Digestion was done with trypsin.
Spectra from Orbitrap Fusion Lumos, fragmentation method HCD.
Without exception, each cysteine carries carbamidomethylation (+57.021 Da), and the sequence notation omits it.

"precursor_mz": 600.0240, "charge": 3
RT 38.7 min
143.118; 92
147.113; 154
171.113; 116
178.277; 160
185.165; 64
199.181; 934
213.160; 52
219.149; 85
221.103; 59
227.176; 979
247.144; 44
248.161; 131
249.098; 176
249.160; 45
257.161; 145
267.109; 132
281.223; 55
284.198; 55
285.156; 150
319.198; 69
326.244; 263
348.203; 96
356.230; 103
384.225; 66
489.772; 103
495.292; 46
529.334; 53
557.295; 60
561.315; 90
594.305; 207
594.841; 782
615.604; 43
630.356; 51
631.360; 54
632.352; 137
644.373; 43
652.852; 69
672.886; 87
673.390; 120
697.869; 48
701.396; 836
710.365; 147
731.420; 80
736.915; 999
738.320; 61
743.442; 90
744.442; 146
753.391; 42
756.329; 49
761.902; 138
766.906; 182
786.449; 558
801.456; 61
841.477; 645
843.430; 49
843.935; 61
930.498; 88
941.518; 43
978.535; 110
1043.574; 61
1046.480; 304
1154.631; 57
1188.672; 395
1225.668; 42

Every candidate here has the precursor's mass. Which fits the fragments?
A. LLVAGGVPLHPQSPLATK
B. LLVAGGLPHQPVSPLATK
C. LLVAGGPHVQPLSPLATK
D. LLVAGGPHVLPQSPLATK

A.

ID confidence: near certain, 99%
Assignments: 147.113 [y1], 248.161 [y2], 319.198 [y3], 529.334 [y5], 841.477 [y8], 978.535 [y9], 489.772 [y9^2], 1188.672 [y11], 594.841 [y11^2], 644.373 [y12^2], 672.886 [y13^2], 701.396 [y14^2], 736.915 [y15^2], 786.449 [y16^2], 227.176 [b2], 326.244 [b3], 199.181 [a2], 143.118 [internal-VA-CO], 171.113 [internal-VA], 185.165 [internal-LV-CO], 213.160 [internal-LV], 284.198 [internal-LVA], 285.156 [internal-VAGG], 348.203 [internal-PLH], 673.390 [y13^2 M+1]